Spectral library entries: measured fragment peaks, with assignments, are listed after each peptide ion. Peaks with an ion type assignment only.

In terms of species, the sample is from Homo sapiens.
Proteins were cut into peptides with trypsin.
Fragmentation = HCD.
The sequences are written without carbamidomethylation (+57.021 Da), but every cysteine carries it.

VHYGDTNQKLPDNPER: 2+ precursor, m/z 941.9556
110.072=0.103 <immonium H>
175.119=0.488 <y1>
209.140=0.220 <a2>
237.135=0.853 <b2>
400.198=0.381 <b3>
515.258=0.633 <y4>
709.325=0.084 <y6-H2O>
727.337=1.000 <y6>
823.893=0.378 <y14^2>
840.420=0.218 <y7>
892.422=0.235 <y15^2>
892.924=0.398 <y15^2 iso1>
932.944=0.354 <precursor-H2O^2>
968.519=0.111 <y8>
1026.462=0.241 <b9-NH3>
1043.492=0.120 <b9>
1138.565=0.240 <b10-H2O>
1156.575=0.266 <b10>
1311.665=0.140 <y11>
1368.644=0.119 <b12>
1483.704=0.276 <y13>
1646.779=0.148 <y14>
Posterior probability: 0.99